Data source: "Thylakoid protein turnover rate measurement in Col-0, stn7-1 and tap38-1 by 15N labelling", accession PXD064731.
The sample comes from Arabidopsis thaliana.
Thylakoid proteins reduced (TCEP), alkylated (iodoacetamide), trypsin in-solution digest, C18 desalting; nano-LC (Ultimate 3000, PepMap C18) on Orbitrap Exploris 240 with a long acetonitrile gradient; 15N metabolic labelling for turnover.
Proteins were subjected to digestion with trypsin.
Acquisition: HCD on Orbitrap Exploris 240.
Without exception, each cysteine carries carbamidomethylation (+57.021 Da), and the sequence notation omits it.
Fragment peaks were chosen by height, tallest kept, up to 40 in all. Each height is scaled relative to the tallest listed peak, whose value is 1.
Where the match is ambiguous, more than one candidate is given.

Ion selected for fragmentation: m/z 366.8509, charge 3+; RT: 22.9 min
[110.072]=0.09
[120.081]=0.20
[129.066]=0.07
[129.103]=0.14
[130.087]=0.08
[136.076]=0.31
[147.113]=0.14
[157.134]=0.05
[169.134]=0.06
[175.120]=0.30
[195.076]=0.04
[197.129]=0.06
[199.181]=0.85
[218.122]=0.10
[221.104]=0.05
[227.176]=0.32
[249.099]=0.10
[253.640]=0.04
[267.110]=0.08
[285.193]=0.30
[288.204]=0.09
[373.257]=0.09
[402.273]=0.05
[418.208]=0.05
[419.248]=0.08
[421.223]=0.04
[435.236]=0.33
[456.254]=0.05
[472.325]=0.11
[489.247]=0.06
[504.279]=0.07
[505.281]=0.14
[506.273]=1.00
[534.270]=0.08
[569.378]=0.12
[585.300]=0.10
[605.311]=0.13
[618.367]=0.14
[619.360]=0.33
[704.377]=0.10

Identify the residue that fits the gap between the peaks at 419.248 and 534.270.
It works out to 115.022, which fits aspartate (D) (residue mass 115.027).

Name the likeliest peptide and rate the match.
GAEHVADMLR
Estimated confidence: firm

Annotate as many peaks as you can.
175.120 y1, 288.204 y2, 419.248 y3, 534.270 y4, 605.311 y5, 704.377 y6, 421.223 y7(2+), 129.066 b2, 110.072 imm H